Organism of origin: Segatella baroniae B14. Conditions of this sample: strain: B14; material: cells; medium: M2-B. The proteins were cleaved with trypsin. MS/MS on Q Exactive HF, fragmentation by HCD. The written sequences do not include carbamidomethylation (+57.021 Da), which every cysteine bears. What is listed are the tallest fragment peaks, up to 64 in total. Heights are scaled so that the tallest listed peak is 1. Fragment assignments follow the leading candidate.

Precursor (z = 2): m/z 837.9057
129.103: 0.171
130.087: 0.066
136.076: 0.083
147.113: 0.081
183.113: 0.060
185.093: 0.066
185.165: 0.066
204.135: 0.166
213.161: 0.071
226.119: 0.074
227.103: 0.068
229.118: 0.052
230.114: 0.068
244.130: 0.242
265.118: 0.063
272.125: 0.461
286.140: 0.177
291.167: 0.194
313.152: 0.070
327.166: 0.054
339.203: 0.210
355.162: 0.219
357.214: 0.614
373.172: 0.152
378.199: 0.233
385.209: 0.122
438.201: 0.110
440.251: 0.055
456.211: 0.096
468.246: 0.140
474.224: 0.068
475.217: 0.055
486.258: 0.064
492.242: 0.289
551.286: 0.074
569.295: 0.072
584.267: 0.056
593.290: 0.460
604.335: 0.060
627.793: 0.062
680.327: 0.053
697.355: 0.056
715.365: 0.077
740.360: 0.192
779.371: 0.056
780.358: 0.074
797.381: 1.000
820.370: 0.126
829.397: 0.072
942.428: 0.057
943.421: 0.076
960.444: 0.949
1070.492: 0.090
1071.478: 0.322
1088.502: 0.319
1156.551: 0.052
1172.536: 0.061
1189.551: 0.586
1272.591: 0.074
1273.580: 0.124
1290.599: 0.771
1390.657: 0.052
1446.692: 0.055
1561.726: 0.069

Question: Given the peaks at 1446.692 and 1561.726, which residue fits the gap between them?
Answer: A difference of 115.034 is observed; it matches asparagine (N) with deamidation, residue mass 115.027.

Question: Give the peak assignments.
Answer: 147.11 y1, 204.14 y2, 291.17 y3, 378.20 y4, 492.24 y5, 593.29 y6, 740.36 y7, 797.38 y8, 960.44 y9, 1088.50 y10, 1189.55 y11, 1290.60 y12, 1446.69 y14, 1561.73 y15, 229.12 b2, 286.14 b3, 385.21 b4, 486.26 b5, 715.37 b7, 129.10 y1-H2O, 130.09 y1-NH3, 475.22 y5-NH3, 779.37 y8-H2O, 780.36 y8-NH3, 942.43 y9-H2O, 943.42 y9-NH3, 1070.49 y10-H2O, 1071.48 y10-NH3, 1272.59 y12-H2O, 1273.58 y12-NH3, 468.25 b5-H2O, 569.30 b6-H2O, 697.36 b7-H2O, 357.21 a4, 829.40 precursor-NH3++, 230.11 TQ internal, 272.13 N[+0.9840]GV internal, 373.17 N[+0.9840]GVT internal, 136.08 Y immonium

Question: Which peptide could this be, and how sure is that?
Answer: LN[+0.9840]GVTTQYGFTNSSGK
ID confidence: 0.98

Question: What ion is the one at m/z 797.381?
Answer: The peak at m/z 797.381 belongs to y8, i.e. the last 8 residues (GFTNSSGK), charge 1+.

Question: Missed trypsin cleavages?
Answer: No.